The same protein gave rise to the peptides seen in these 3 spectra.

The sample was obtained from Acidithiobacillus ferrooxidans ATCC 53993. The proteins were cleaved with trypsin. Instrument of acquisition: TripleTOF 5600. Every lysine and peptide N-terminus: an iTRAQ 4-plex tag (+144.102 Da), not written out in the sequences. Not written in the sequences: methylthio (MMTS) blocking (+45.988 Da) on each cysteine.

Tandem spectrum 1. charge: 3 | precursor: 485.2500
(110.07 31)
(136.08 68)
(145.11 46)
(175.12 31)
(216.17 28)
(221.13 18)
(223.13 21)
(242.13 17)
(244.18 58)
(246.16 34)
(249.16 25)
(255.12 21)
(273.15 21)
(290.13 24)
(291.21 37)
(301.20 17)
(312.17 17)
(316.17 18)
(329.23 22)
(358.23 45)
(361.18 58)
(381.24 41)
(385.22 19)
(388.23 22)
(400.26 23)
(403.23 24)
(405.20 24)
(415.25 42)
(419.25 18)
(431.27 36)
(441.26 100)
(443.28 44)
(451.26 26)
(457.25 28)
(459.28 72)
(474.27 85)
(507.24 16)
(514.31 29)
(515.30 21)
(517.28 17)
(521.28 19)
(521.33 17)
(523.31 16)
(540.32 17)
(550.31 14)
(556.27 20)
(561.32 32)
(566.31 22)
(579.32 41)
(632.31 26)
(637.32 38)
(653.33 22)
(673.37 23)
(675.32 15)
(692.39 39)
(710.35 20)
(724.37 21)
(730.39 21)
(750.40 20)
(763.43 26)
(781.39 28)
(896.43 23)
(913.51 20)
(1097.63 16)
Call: VNTVDGSYIDRA
Match probability: 99%
Peak assignments:
(110.07 31) "?"
(136.08 68) "immonium Y"
(145.11 46) "whole tag"
(175.12 31) "?"
(216.17 28) "?"
(221.13 18) "?"
(223.13 21) "?"
(242.13 17) "?"
(244.18 58) "b1"
(246.16 34) "y2"
(249.16 25) "?"
(255.12 21) "?"
(273.15 21) "?"
(290.13 24) "?"
(291.21 37) "?"
(301.20 17) "?"
(312.17 17) "?"
(316.17 18) "?"
(329.23 22) "?"
(358.23 45) "b2"
(361.18 58) "y3"
(381.24 41) "?"
(385.22 19) "internal IDR"
(388.23 22) "?"
(400.26 23) "?"
(403.23 24) "?"
(405.20 24) "?"
(415.25 42) "?"
(419.25 18) "?"
(431.27 36) "a3"
(441.26 100) "b3-H2O"
(443.28 44) "?"
(451.26 26) "?"
(457.25 28) "?"
(459.28 72) "b3"
(474.27 85) "y4"
(507.24 16) "?"
(514.31 29) "?"
(515.30 21) "?"
(517.28 17) "?"
(521.28 19) "?"
(521.33 17) "?"
(523.31 16) "?"
(540.32 17) "b4-H2O"
(550.31 14) "?"
(556.27 20) "?"
(561.32 32) "?"
(566.31 22) "?"
(579.32 41) "?"
(632.31 26) "?"
(637.32 38) "y5"
(653.33 22) "?"
(673.37 23) "b5"
(675.32 15) "?"
(692.39 39) "?"
(710.35 20) "?"
(724.37 21) "y6"
(730.39 21) "b6"
(750.40 20) "?"
(763.43 26) "?"
(781.39 28) "y7"
(896.43 23) "y8"
(913.51 20) "?"
(1097.63 16) "?"

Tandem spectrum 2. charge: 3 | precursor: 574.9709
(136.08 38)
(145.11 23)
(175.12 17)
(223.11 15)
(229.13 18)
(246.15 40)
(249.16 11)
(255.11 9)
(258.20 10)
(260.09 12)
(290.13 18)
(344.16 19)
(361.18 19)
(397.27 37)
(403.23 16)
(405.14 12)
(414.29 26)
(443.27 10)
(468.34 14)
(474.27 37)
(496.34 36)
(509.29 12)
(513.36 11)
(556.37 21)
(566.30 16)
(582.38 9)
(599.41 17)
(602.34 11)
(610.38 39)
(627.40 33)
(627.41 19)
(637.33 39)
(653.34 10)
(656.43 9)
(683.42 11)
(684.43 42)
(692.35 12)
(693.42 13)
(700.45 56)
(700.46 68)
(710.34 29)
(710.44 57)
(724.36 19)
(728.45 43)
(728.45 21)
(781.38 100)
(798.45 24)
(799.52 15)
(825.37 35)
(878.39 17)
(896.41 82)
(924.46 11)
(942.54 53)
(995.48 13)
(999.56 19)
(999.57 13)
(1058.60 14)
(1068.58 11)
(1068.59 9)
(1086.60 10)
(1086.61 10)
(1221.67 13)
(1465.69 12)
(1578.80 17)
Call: IRVNTVDGSYIDRA
Match probability: 99%
Peak assignments:
(136.08 38) "immonium Y"
(145.11 23) "whole tag"
(175.12 17) "?"
(223.11 15) "?"
(229.13 18) "y2-NH3"
(246.15 40) "y2"
(249.16 11) "?"
(255.11 9) "?"
(258.20 10) "b1"
(260.09 12) "?"
(290.13 18) "?"
(344.16 19) "y3-NH3"
(361.18 19) "y3"
(397.27 37) "b2-NH3"
(403.23 16) "?"
(405.14 12) "?"
(414.29 26) "?"
(443.27 10) "?"
(468.34 14) "?"
(474.27 37) "y4"
(496.34 36) "b3-NH3"
(509.29 12) "?"
(513.36 11) "b3"
(556.37 21) "?"
(566.30 16) "?"
(582.38 9) "?"
(599.41 17) "a4"
(602.34 11) "?"
(610.38 39) "b4-NH3"
(627.40 33) "?"
(627.41 19) "b4"
(637.33 39) "y5"
(653.34 10) "?"
(656.43 9) "?"
(683.42 11) "?"
(684.43 42) "?"
(692.35 12) "?"
(693.42 13) "?"
(700.45 56) "?"
(700.46 68) "a5"
(710.34 29) "?"
(710.44 57) "b5-H2O"
(724.36 19) "y6"
(728.45 43) "?"
(728.45 21) "b5"
(781.38 100) "y7"
(798.45 24) "?"
(799.52 15) "?"
(825.37 35) "?"
(878.39 17) "y8-H2O"
(896.41 82) "y8"
(924.46 11) "?"
(942.54 53) "b7"
(995.48 13) "y9"
(999.56 19) "?"
(999.57 13) "b8"
(1058.60 14) "a9"
(1068.58 11) "?"
(1068.59 9) "b9-H2O"
(1086.60 10) "b9"
(1086.61 10) "?"
(1221.67 13) "?"
(1465.69 12) "?"
(1578.80 17) "?"

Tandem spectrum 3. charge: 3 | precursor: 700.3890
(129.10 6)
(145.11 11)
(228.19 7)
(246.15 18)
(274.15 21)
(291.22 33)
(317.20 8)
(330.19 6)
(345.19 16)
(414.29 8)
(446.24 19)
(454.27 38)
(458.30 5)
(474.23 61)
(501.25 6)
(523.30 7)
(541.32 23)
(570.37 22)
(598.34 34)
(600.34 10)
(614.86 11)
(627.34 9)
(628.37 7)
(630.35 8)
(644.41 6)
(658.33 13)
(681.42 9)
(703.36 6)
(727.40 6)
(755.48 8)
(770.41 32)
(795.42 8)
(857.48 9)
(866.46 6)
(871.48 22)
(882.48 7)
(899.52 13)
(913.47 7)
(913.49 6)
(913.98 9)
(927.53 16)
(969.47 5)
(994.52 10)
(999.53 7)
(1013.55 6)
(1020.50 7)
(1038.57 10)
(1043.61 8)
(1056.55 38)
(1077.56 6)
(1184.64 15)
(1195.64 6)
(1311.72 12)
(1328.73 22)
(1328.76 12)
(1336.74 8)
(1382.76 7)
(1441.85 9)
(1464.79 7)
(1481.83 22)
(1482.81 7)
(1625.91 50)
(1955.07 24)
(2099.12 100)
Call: EAEPSIKGQTATGSYK
Match probability: 99%
Peak assignments:
(129.10 6) "?"
(145.11 11) "whole tag"
(228.19 7) "?"
(246.15 18) "a1"
(274.15 21) "b1"
(291.22 33) "y1"
(317.20 8) "a2"
(330.19 6) "?"
(345.19 16) "b2"
(414.29 8) "?"
(446.24 19) "a3"
(454.27 38) "y2"
(458.30 5) "?"
(474.23 61) "b3"
(501.25 6) "?"
(523.30 7) "y3-H2O"
(541.32 23) "?"
(570.37 22) "?"
(598.34 34) "y4"
(600.34 10) "?"
(614.86 11) "?"
(627.34 9) "?"
(628.37 7) "?"
(630.35 8) "?"
(644.41 6) "?"
(658.33 13) "?"
(681.42 9) "?"
(703.36 6) "?"
(727.40 6) "?"
(755.48 8) "?"
(770.41 32) "y6"
(795.42 8) "?"
(857.48 9) "?"
(866.46 6) "?"
(871.48 22) "?"
(882.48 7) "?"
(899.52 13) "?"
(913.47 7) "?"
(913.49 6) "y15(2+)"
(913.98 9) "?"
(927.53 16) "?"
(969.47 5) "?"
(994.52 10) "?"
(999.53 7) "y8"
(1013.55 6) "?"
(1020.50 7) "?"
(1038.57 10) "?"
(1043.61 8) "b7"
(1056.55 38) "y9"
(1077.56 6) "?"
(1184.64 15) "?"
(1195.64 6) "?"
(1311.72 12) "b10-H2O"
(1328.73 22) "y10"
(1328.76 12) "?"
(1336.74 8) "?"
(1382.76 7) "b11-H2O"
(1441.85 9) "y11"
(1464.79 7) "?"
(1481.83 22) "?"
(1482.81 7) "?"
(1625.91 50) "y13"
(1955.07 24) "?"
(2099.12 100) "?"

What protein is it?
Elongation factor P (efp, B5EPM9).

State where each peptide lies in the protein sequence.
EAEPSIKGQTATGSYK (136-151), IRVNTVDGSYIDRA (173-186), VNTVDGSYIDRA (175-186).

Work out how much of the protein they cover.
16% coverage, from 30 of 186 residues.